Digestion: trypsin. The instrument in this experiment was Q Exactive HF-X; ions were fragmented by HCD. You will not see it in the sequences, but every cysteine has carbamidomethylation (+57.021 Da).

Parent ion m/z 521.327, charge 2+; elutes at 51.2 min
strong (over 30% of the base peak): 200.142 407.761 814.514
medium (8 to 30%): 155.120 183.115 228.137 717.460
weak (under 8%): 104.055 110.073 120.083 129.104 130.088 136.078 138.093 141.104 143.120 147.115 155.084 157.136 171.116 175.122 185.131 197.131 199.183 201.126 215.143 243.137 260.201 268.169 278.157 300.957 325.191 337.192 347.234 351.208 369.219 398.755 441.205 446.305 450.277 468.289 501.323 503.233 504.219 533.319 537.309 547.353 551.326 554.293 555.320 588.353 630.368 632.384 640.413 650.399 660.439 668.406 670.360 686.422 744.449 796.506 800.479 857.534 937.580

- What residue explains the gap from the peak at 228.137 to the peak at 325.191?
  Taking the difference yields 97.054, in agreement with proline (P), residue mass 97.053.

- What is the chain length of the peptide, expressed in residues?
  Residues: 10.

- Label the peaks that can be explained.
  * 147.12 = y1+
* 260.20 = y2+
* 347.23 = y3+
* 446.31 = y4+
* 547.35 = y5+
* 660.44 = y6+
* 717.46 = y7+
* 814.51 = y8+
* 407.76 = y8++
* 228.14 = b2+
* 325.19 = b3+
* 129.10 = y1-H2O+
* 130.09 = y1-NH3+
* 796.51 = y8-H2O+
* 398.76 = y8-H2O++
* 200.14 = a2+
* 143.12 = internal GL-CO
* 155.08 = internal PG
* 171.12 = internal GL
* 183.12 = internal TV-H2O
* 197.13 = internal LT-H2O
* 201.13 = internal TV
* 215.14 = internal LT
* 268.17 = internal LPG
* 369.22 = internal PGLT
* 468.29 = internal PGLTV
* 555.32 = internal PGLTVS

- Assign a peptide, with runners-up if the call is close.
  {"NLPGLTVSLK": "99%"}